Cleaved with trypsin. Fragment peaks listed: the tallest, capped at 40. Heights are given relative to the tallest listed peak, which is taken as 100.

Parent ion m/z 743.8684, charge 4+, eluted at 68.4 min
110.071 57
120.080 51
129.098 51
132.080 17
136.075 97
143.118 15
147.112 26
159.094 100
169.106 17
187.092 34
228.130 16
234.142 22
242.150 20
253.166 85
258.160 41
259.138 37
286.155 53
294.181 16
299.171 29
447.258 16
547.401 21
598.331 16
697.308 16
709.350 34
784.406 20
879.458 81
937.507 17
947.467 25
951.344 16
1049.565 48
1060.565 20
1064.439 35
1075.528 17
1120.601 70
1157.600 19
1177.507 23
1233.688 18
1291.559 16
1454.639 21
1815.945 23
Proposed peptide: VWLSFTHDTDM[+15.9949]INYLAGIGLFDN[+0.9840]GKK (0.85)
Modifications: oxidation on M11 and deamidation on N23
Precursor error: +0.6 ppm
Intensity explained: 55%
Backbone bonds with an ion: 8 of 25
Neutral mass: 2971.444 Da
Residues the ladder does not order: V1-W2, L3-Y14, G17-I18, G19-L20, F21-D22, N23-K25
Fragment ions: 110.071 [imm. H]; 120.080 [imm. F]; 136.075 [imm. Y]; 147.112 [y1]; 159.094 [imm. W]; 242.150 [int. LAG]; 258.160 [a2]; 286.155 [b2]; 299.171 [int. AGIG]; 447.258 [y4]; 709.350 [y6]; 879.458 [y8]; 1049.565 [y10]; 1120.601 [y11]; 1233.688 [y12]